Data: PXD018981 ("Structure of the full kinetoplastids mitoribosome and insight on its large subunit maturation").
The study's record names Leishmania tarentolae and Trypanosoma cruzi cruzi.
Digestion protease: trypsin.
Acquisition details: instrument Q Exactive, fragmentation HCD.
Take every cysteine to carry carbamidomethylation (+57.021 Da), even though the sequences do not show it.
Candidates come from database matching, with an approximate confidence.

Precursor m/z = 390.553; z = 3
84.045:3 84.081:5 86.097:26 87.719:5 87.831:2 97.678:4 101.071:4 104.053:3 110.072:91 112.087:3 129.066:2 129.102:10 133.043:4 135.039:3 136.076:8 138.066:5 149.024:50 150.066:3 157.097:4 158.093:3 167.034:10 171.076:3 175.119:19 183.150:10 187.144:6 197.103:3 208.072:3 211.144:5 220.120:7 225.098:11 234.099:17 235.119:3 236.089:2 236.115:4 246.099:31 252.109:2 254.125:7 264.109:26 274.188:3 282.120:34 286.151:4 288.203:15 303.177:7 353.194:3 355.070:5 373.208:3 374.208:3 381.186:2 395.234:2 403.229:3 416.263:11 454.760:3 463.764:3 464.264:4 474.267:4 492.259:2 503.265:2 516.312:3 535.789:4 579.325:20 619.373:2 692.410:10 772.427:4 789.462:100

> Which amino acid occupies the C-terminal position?
Arginine [R].

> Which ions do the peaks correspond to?
- y1, 175.119
- y2, 303.177
- y3, 416.263
- y4, 579.325
- y5, 692.410
- y6, 789.462
- y6(2+), 395.234
- y7(2+), 463.764
- y9(2+), 535.789
- b2, 157.097
- b4, 381.186
- y1-17, 158.093
- y2-17, 286.151
- a2, 129.102
- a4, 353.194
- internal-PL-28, 183.150
- internal-SH-28, 197.103
- internal-PL, 211.144
- internal-SH, 225.098
- internal-HP, 235.119
- internal-GSH-18, 264.109
- internal-GSH, 282.120
- internal-PLY, 374.208
- imm(Q-17), 84.045
- imm(L/I), 86.097
- imm(Q), 101.071
- imm(H), 110.072
- imm(R-17), 112.087
- imm(Y), 136.076

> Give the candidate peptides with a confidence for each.
VGSHPLYLQR
Certainty: 99%

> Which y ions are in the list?
y1, y2, y3, y4, y5, y6, y7 and y9.

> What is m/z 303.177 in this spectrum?
At m/z 303.177 the ion is y2, which denotes the last 2 residues (QR), charge 1+.

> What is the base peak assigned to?
The ion y6 accounts for m/z 789.462: the last 6 residues (PLYLQR), charge 1+.